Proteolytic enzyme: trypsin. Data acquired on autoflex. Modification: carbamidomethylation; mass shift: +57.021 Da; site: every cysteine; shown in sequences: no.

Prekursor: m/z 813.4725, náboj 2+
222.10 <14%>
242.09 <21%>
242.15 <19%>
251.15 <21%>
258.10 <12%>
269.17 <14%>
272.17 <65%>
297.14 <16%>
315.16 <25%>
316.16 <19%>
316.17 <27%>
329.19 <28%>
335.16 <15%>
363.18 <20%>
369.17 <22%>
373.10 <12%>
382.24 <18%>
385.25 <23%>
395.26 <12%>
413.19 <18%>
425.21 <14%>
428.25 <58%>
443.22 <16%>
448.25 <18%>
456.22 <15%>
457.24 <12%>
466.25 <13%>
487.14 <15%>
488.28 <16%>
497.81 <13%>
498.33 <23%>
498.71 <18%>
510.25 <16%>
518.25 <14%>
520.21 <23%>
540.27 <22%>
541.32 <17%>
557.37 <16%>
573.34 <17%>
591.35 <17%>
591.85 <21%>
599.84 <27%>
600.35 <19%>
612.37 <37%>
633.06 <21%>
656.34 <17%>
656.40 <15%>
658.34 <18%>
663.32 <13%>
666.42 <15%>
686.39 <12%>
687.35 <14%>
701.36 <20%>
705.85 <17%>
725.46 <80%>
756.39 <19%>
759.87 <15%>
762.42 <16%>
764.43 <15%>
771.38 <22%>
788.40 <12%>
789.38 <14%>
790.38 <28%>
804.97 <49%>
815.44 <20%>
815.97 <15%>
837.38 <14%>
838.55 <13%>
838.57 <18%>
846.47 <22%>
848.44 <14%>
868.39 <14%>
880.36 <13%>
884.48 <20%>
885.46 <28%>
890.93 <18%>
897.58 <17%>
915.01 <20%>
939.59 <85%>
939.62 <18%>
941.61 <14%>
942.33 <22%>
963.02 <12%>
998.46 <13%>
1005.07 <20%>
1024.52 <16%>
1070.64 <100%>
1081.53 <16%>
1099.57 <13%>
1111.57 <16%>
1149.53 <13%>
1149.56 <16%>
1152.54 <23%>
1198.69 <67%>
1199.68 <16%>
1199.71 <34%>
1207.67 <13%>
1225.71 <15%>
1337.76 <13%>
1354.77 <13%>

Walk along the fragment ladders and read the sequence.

Precursor m/z = 813.4725, charge = 2+, neutral mass = 1624.930 Da.

y series, reading in from the C-terminus, initial value water plus a proton (19.018):
y2 272.17: +253.15 = a gap (could be P + R, in either order)
y3 385.25: +113.08 = L/I
y4 498.33: +113.08 = L/I
y5 612.37: +114.04 = N
y6 725.46: +113.09 = L/I
y7 838.55: +113.09 = L/I
y8 939.59: +101.04 = T
y9 1070.64: +131.05 = M
y10 1198.69: +128.05 = Q
Delta (MH+ - last y): 427.25 = an unread stretch

From the N-terminus, the b series, with one proton (1.007) as its origin:
b 315.16: +314.15 = a gap (could be Q + W, in either order)
b 428.25: +113.09 = L/I
b 687.35: +259.10 = a gap (could be C(+57.02) + V, or M + Q, in either order)
b 788.40: +101.05 = T
b 1354.77: +566.37 = an unread stretch
From the last b ion up to MH+ less water: 253.16 = a gap (could be P + R, in either order)

The steps fix {314.15}LQMTLLNLL{253.15}, where a mass stands for residues that they leave open. Mass does not tell L from I, so L stands for either.

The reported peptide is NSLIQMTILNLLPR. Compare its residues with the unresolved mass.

NSL weighs 314.159, for the gap of 314.15.
PR weighs 253.154, for the gap of 253.15.
Total: 1624.933 Da calculated, 1624.930 Da from the precursor.

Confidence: confident, 99%
Ion assignments:
272.17  y2
315.16  b3
385.25  y3
428.25  b4
498.33  y4
591.35  y10-NH3++
591.85  y10-NH3++ iso1
599.84  y10++
612.37  y5
656.40  y11++
687.35  b6
725.46  y6
771.38  b7-NH3
788.40  b7
804.97  parent-NH3++
838.55  y7
939.59  y8
1070.64  y9
1111.57  b10-NH3
1198.69  y10
1337.76  b12-NH3
1354.77  b12